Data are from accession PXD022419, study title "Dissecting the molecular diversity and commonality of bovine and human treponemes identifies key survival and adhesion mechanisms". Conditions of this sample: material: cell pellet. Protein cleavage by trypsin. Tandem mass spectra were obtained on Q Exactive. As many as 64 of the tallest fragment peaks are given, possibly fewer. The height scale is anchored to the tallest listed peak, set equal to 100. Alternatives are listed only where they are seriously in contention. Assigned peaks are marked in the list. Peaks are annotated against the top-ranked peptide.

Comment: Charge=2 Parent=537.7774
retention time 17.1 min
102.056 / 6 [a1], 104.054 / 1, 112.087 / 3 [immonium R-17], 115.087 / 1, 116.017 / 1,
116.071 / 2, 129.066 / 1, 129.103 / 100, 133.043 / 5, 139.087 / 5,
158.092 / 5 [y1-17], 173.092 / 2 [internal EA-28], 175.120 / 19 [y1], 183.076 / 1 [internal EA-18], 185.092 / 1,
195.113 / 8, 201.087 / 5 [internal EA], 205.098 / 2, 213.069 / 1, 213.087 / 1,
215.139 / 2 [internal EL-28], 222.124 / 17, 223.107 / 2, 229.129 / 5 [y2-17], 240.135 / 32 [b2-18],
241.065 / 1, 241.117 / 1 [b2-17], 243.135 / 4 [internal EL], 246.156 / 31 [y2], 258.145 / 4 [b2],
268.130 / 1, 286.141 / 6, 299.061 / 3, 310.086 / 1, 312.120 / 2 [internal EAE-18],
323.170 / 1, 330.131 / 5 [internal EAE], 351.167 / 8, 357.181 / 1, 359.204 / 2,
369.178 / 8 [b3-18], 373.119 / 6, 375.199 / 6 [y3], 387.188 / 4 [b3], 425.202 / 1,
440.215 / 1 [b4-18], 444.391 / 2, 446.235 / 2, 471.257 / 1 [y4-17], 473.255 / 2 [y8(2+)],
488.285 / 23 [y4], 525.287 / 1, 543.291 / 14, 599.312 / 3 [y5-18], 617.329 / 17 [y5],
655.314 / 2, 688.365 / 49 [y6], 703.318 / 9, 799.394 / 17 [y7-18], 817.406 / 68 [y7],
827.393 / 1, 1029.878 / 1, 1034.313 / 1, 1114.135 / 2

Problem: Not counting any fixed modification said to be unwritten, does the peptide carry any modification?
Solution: No.

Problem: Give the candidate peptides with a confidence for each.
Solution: EKEAELEAR
Certainty: 99%

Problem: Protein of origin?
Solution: Anaerobic ribonucleoside-triphosphate reductase (HMPREF9195_01533, A0AA87NR67, Treponema medium), residues 677 to 685.

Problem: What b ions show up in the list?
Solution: b2 and b3.